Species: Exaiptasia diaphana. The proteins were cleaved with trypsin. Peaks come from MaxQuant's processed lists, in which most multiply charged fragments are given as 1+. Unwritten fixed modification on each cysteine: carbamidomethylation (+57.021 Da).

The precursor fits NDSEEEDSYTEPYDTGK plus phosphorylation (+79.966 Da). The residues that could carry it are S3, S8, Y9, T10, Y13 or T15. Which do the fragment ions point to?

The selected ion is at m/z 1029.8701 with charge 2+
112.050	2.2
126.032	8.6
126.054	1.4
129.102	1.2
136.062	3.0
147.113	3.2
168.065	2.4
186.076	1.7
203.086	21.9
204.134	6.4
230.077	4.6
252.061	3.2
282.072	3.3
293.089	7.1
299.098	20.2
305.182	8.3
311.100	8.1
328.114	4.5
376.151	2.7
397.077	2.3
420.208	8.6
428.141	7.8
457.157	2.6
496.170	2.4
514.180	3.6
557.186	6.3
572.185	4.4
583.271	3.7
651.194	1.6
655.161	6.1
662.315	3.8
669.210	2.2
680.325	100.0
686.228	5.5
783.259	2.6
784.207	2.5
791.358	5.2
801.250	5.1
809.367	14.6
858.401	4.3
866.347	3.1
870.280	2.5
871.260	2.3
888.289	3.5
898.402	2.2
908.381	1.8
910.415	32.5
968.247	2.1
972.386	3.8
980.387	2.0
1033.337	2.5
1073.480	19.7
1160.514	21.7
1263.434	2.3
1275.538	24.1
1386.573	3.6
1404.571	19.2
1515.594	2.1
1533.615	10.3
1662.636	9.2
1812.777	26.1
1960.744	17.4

Localized to S3: NDS[Phospho]EEEDSYTEPYDTGK. The modification must be on S3, not on S8, to fit y10+ at 1160.514, y11+ at 1275.538 and y12+ at 1404.571. What is seen for y9+ at 1073.480, y10+ at 1160.514 and y11+ at 1275.538 fits S3 and does not fit Y9. Modification at S3 explains y8+ at 910.415, y10+ at 1160.514 and y11+ at 1275.538; modification at T10 does not.

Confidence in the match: confident, 99%
Assigned peaks:
129.102: y1-H2O+
147.113: y1+
204.134: y2+
230.077: b2+
299.098: b3-H3PO4+
305.182: y3+
376.151: PYD internal
397.077: b3+
420.208: y4+
428.141: b4-H3PO4+
557.186: b5-H3PO4+
583.271: y5+
655.161: b5+
662.315: y6-H2O+
680.325: y6+
686.228: b6-H3PO4+
784.207: b6+
791.358: y7-H2O+
801.250: b7-H3PO4+
809.367: y7+
866.347: y15-H3PO4++
888.289: b8-H3PO4+
910.415: y8+
968.247: b8-H2O+
1073.480: y9+
1160.514: y10+
1275.538: y11+
1386.573: y12-H2O+
1404.571: y12+
1533.615: y13+